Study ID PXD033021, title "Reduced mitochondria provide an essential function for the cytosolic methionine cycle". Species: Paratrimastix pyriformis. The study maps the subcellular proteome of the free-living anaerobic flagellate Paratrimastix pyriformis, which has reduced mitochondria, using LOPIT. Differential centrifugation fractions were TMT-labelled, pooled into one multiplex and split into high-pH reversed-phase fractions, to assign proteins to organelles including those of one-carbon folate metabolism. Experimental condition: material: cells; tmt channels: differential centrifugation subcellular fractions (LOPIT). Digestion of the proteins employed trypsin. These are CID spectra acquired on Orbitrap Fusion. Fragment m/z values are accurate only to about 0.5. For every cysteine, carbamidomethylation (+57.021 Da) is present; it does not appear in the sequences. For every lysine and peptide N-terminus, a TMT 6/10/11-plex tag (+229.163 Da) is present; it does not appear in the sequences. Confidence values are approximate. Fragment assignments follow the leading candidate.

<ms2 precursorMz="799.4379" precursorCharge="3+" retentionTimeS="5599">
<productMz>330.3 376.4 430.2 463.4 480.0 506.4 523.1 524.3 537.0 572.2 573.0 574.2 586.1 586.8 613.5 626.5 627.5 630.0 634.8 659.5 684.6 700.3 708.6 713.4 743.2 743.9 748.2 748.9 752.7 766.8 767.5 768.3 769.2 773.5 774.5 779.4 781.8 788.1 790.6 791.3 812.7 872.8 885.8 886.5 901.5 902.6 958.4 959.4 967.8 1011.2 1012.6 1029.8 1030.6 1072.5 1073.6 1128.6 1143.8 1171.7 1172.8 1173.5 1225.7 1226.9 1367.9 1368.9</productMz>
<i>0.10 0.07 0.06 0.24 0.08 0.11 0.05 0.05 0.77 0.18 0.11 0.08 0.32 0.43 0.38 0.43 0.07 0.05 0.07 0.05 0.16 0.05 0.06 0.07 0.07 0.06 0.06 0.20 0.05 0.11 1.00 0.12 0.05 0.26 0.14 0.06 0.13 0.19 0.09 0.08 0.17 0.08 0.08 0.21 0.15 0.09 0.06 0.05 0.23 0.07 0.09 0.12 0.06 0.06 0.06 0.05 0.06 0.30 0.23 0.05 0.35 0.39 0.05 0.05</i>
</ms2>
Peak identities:
376.4 y(1) +K
463.4 y(2) +S
626.5 y(3) +Y
773.5 y(4) +F
901.5 y(5) +Q
1029.8 y(6) +Q
1128.6 y(7) +V
1225.7 y(8) +P
613.5 y(8)++
659.5 b(4)
330.3 b(4)++
430.2 b(6)++ +EA
480.0 b(7)++ +V
1072.5 b(8) +N
537.0 b(8)++
1171.7 b(9) +V
586.8 b(9)++
1367.9 b(11) +PV
684.6 b(11)++
748.9 b(12)++ +Q
812.7 b(13)++ +Q
967.8 b(15)++ +FY
1011.2 b(16)++ +S
1012.6 y(6)-NH3
627.5 y(3) M+1
774.5 y(4) M+1
902.6 y(5) M+1
1030.6 y(6) M+1
1172.8 b(9) M+1
1368.9 b(11) M+1
Peptide candidates:
  RSADEAVNVPVQQFYSK: 99%
PTMs: only the fixed ones; Calculated mass: 2395.2902 Da; Matched intensity: 56%; Cleavages seen: 12 of 16; Protein match: Alpha amylase (PAPYR_4149, A0ABQ8UMR9); Protein positions: 385-401; Residues whose order the peaks leave open: R1-D4, E5-A6